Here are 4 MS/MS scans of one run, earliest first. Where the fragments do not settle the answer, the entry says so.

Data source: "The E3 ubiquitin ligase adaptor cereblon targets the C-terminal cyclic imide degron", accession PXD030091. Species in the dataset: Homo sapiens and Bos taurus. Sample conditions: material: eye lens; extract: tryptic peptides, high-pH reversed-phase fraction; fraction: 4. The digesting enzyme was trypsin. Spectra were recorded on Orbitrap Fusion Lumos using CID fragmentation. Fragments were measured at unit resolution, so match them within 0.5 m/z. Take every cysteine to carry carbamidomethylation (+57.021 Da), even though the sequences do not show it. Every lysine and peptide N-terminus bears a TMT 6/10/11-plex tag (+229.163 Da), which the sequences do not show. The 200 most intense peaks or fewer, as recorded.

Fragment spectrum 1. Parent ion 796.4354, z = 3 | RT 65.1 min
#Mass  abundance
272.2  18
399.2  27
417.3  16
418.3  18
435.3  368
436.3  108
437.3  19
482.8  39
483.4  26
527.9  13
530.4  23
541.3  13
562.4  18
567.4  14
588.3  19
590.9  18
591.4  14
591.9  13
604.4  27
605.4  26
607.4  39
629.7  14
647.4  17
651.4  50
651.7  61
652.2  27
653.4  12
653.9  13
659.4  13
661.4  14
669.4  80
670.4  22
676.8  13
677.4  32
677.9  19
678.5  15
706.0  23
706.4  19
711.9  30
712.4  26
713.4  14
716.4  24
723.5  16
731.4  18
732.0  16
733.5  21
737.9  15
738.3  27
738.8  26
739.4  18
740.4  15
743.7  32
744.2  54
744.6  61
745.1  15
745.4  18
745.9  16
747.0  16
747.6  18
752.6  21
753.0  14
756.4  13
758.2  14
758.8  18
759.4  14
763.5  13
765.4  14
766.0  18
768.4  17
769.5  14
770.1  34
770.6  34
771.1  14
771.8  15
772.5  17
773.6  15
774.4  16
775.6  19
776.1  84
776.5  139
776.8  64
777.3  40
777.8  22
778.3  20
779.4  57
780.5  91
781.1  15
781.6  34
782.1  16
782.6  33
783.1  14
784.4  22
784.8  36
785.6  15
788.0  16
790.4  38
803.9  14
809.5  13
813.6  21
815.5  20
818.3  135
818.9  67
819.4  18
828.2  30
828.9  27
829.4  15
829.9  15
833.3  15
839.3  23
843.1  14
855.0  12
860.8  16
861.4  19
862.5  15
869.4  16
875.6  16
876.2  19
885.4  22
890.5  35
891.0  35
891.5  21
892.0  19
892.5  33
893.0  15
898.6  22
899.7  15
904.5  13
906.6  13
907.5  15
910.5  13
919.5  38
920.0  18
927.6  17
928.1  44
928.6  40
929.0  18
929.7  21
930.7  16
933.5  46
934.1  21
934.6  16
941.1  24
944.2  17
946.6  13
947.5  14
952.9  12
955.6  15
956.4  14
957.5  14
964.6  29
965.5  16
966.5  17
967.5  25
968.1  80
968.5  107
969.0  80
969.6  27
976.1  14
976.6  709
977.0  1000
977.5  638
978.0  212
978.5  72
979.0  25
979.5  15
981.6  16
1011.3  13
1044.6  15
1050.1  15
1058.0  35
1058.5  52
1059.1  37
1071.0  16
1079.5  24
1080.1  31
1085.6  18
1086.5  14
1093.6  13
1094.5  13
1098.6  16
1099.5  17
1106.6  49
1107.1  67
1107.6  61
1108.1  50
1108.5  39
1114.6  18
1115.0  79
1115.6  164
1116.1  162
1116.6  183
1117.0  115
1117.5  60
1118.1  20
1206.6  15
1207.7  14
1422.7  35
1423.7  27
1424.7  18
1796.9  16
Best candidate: AFRGEQYVLEKGDYPR selected as M+1
Confidence in the match: firm
Monoisotopic mass: 2385.2847 Da
Cleavages seen: 5 of 15
Protein match: Beta-crystallin B3 (CRYBB3, P19141)
Order taken from the database: A1-R3, G4-E10, G12-D13, Y14-P15
Explained peaks:
m/z 435.3: y3
m/z 436.3: y3 isotope
m/z 604.4: b3
m/z 607.4: y5
m/z 711.9: b10(2+)
m/z 964.6: y6
m/z 965.5: y6 isotope
m/z 977.0: b13(2+)
m/z 1106.6: b15(2+)
m/z 1422.7: b10
m/z 1423.7: b10 isotope

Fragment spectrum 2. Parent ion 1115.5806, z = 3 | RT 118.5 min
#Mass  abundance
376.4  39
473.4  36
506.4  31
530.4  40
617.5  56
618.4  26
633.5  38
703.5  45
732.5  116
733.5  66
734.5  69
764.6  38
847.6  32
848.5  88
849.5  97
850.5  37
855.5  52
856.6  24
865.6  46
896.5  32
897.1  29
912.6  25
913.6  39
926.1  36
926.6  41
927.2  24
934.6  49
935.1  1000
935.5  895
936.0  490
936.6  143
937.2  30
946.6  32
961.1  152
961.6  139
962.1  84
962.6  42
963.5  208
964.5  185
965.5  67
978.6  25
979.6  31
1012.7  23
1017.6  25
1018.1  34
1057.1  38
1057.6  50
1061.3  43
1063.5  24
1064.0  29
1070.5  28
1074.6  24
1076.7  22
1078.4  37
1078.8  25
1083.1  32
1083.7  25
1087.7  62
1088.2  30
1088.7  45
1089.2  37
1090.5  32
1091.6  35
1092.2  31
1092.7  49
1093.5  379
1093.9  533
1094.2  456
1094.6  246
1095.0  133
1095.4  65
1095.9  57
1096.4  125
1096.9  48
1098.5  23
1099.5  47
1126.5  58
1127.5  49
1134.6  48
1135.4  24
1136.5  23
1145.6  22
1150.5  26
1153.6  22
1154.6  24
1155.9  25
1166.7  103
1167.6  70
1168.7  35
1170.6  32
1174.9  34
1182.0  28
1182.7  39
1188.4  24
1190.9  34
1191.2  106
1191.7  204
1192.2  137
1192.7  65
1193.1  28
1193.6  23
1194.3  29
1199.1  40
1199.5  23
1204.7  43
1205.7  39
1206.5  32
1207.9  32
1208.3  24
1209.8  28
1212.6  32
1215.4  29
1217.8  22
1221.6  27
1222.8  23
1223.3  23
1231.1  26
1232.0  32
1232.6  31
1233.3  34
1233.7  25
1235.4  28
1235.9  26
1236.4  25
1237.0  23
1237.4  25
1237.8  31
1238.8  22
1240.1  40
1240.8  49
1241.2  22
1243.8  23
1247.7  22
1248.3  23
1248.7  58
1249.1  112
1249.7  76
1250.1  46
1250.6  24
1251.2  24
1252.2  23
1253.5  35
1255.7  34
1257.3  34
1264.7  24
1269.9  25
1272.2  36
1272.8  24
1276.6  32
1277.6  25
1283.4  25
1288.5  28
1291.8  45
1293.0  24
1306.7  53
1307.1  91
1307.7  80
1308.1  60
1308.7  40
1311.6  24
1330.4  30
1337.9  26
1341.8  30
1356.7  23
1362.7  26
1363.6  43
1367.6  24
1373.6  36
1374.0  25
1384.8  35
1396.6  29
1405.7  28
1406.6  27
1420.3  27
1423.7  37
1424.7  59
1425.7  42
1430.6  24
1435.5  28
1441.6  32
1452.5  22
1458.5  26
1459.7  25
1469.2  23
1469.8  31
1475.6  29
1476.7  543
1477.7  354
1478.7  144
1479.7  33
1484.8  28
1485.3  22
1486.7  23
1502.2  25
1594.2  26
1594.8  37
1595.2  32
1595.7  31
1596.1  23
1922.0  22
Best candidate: FELN[+0.9840]DDYPSLPSMGWASKDVGSLK
Confidence in the match: speculative
Explained peaks:
m/z 376.4: y1
m/z 506.4: b2
m/z 633.5: y4
m/z 732.5: y5
m/z 733.5: y5 isotope
m/z 734.5: b4
m/z 847.6: y6
m/z 849.5: b5
m/z 850.5: b5 isotope
m/z 961.1: y14(2+)
m/z 1191.2: y18(2+)
m/z 1249.1: y19(2+)
m/z 1291.8: y8
m/z 1293.0: y8 isotope
m/z 1307.1: b19(2+)
m/z 1311.6: b9
m/z 1424.7: b10
m/z 1425.7: b10 isotope

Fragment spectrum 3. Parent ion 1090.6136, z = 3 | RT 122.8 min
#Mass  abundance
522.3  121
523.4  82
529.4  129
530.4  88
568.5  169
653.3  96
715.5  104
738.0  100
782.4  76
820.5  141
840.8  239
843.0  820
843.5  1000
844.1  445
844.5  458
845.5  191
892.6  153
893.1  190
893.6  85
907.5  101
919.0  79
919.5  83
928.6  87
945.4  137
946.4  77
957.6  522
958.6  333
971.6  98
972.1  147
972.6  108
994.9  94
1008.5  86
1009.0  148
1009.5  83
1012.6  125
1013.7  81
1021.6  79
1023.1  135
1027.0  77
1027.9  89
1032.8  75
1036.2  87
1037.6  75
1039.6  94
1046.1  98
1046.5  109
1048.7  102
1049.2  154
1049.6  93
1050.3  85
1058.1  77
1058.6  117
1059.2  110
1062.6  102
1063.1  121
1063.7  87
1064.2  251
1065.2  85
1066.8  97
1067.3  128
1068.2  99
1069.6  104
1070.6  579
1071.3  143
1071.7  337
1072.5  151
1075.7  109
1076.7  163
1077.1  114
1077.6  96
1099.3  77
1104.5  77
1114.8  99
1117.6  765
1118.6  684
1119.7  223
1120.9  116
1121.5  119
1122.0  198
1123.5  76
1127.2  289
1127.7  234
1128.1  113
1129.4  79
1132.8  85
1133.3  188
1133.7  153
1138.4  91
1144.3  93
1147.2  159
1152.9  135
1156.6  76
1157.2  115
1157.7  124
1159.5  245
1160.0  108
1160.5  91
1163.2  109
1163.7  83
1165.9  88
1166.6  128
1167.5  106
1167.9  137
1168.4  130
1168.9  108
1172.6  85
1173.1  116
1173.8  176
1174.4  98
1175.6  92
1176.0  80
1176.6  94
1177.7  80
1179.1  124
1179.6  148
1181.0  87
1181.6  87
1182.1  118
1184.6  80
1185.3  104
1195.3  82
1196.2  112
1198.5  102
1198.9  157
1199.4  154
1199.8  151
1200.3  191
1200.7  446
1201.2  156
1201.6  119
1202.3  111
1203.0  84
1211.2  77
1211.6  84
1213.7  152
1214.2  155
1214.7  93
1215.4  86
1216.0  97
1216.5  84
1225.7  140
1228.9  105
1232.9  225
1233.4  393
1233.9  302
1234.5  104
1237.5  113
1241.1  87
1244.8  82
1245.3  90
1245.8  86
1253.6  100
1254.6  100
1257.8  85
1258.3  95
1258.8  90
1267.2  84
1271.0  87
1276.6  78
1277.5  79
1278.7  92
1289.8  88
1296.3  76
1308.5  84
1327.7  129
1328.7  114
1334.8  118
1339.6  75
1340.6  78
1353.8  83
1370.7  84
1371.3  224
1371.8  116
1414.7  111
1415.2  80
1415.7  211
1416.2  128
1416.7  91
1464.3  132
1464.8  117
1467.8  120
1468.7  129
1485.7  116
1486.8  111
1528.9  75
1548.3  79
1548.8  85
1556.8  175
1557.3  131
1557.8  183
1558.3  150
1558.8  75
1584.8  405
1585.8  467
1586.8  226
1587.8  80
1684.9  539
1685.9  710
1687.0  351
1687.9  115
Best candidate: IGEWELIQ[+0.9840]ESAVPLKPLSGPGYTGIR
Confidence in the match: fair
Lower-ranked matches: IGEWELIQESAVPLKPLSGPGYTGIR selected as M+1 - speculative
Protein match: Ubiquitin carboxyl-terminal hydrolase (USP5, F1N3P2)
Explained peaks, assuming the first:
m/z 529.4: b3
m/z 715.5: b4
m/z 820.5: y8
m/z 843.0: y14(2+)
m/z 892.6: y15(2+)
m/z 907.5: y9
m/z 957.6: b6
m/z 958.6: b6 isotope
m/z 971.6: y17(2+)
m/z 1036.2: y18(2+)
m/z 1070.6: b7
m/z 1077.1: b15(2+)
m/z 1117.6: y11
m/z 1118.6: y11 isotope
m/z 1157.2: y20(2+)
m/z 1213.7: y21(2+)
m/z 1225.7: b18(2+)
m/z 1371.3: y23(2+)
m/z 1415.7: b10
m/z 1464.3: y25(2+)
m/z 1548.3: b25(2+)
m/z 1585.8: b12
m/z 1586.8: b12 isotope
m/z 1684.9: y14

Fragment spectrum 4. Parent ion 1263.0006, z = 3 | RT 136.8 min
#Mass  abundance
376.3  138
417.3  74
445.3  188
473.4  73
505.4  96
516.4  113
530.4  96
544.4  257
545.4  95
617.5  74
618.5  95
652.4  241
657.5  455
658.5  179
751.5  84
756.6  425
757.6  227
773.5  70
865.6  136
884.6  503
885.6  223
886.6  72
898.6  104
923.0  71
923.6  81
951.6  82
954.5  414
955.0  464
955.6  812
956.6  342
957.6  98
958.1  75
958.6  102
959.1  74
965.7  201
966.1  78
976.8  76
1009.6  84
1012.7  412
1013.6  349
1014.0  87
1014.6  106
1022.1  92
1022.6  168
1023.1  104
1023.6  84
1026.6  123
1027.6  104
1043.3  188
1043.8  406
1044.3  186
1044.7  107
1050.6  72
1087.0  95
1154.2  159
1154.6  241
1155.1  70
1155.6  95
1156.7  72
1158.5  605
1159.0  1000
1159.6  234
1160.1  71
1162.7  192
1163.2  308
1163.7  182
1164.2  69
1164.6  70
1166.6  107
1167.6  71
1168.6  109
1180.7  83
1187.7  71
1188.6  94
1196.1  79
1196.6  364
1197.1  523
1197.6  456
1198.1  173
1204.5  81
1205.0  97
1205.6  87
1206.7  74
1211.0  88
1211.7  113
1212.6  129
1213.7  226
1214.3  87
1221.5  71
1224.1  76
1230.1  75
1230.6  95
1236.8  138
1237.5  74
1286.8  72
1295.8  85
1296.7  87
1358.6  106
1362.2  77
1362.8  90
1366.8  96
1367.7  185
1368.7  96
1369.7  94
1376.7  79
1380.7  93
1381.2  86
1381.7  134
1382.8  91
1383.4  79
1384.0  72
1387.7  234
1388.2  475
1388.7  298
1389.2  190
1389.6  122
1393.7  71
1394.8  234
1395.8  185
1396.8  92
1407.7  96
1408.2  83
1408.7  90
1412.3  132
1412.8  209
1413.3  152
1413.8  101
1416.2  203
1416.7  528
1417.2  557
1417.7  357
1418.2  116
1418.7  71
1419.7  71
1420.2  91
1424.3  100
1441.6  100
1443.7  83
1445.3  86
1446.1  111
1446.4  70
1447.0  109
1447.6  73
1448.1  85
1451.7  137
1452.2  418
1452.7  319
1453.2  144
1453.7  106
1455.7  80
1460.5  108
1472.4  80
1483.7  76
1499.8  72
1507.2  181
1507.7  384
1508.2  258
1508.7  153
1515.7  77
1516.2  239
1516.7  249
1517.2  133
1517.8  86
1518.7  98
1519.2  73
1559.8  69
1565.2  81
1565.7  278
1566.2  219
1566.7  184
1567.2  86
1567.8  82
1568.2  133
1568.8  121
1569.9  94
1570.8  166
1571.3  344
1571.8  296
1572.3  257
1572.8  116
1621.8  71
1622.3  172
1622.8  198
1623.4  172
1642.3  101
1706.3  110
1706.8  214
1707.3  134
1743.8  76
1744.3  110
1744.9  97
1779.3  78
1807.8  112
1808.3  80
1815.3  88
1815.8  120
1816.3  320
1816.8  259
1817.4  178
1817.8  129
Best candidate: AGSVLVQAGPWVGYEQAN[+0.9840]CKGEQFVFEK
Confidence in the match: tentative
Lower-ranked matches: AGSVLVQAGPWVGYEQ[+0.9840]ANCKGEQFVFEK - speculative
Explained peaks, assuming the first:
m/z 376.3: y1
m/z 417.3: a3
m/z 445.3: b3
m/z 505.4: y2
m/z 544.4: b4
m/z 545.4: b4 isotope
m/z 652.4: y3
m/z 657.5: b5
m/z 658.5: b5 isotope
m/z 751.5: y4
m/z 756.6: b6
m/z 757.6: b6 isotope
m/z 884.6: b7
m/z 885.6: b7 isotope
m/z 898.6: y5
m/z 923.0: y11(2+)
m/z 955.6: b8
m/z 956.6: b8 isotope
m/z 1009.6: y6-17
m/z 1012.7: b9
m/z 1026.6: y6
m/z 1087.0: y14(2+)
m/z 1163.2: y27(3+)
m/z 1168.6: y15(2+)
m/z 1197.1: y16(2+)
m/z 1212.6: y8
m/z 1295.8: b11
m/z 1296.7: b11 isotope
m/z 1381.2: b22(2+)
m/z 1388.2: y19(2+)
m/z 1394.8: b12
m/z 1395.8: b12 isotope
m/z 1416.7: y20(2+)
m/z 1445.3: b23(2+)
m/z 1452.2: y21(2+)
m/z 1516.2: y22(2+)
m/z 1518.7: b24(2+)